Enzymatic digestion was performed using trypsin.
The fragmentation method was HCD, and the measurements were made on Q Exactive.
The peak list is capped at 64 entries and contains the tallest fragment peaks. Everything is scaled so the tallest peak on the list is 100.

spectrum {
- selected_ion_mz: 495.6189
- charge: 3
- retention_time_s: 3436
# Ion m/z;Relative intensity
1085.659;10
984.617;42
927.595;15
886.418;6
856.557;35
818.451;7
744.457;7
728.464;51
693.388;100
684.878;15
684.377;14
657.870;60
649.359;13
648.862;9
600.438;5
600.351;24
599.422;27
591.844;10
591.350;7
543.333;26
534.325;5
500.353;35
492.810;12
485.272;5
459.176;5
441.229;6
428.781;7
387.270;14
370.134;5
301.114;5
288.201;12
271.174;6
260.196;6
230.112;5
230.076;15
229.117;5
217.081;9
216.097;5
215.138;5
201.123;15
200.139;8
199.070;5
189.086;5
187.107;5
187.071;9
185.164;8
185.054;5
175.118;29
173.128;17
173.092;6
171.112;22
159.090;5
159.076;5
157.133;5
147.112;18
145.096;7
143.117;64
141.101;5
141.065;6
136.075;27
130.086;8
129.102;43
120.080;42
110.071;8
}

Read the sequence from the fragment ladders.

The precursor's neutral mass is 1483.835 Da, given m/z 495.6189 and charge 3+.

y series, reading in from the C-terminus, initial value water plus a proton (19.018):
y1 175.118: +156.100 = R
y2 288.201: +113.083 = L/I
y3 387.270: +99.069 = V
y4 500.353: +113.083 = L/I
y5 599.422: +99.069 = V
y6 728.464: +129.042 = E
y7 856.557: +128.093 = K
y8 927.595: +71.038 = A
y9 984.617: +57.022 = G
y10 1085.659: +101.042 = T
How far from the last y ion to MH+? 399.18 = an unresolved gap

b series, read from the N-terminus, starting from a proton (1.007):
b2 171.112: +170.105 = a gap (could be A + V, or G + L/I, in either order)
b 886.418: +715.306 = an unresolved gap

From b 171.112, y 1085.659 and the neutral mass: 229.08 = a gap (could be D + N, in either order)

That gives [170.105][229.08]TGAKEVLVLR; these steps do not settle the rest. Each L may be isoleucine.

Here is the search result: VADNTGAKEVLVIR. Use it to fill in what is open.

170.105 Da is VA, whose residues add up to 170.106.
229.08 Da is DN, whose residues add up to 229.070.
Peptide mass: 1483.836 Da (calculated).

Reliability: 99%
Matched peaks: 693.388 -> y13++; 143.117 -> a2; 657.870 -> y12++; 728.464 -> y6; 984.617 -> y9; 500.353 -> y4; 856.557 -> y7; 175.118 -> y1; 599.422 -> y5; 543.333 -> y10++; 600.351 -> y11++; 171.112 -> b2; 684.878 -> y13-NH3++; 230.076 -> int DN; 201.123 -> int EV-CO; 927.595 -> y8; 387.270 -> y3; 684.377 -> y13-H2O++; 649.359 -> y12-NH3++; 288.201 -> y2; 492.810 -> y9++; 591.844 -> y11-NH3++; 1085.659 -> y10; 187.071 -> int AD; 648.862 -> y12-H2O++; 200.139 -> int AK; 428.781 -> y7++; 591.350 -> y11-H2O++; 886.418 -> b9; 271.174 -> y2-NH3; 141.065 -> int TG-H2O; 229.117 -> int EV; 301.114 -> int ADN; 216.097 -> int NT; 159.076 -> int TG; 534.325 -> y10-H2O++; 230.112 -> int TGA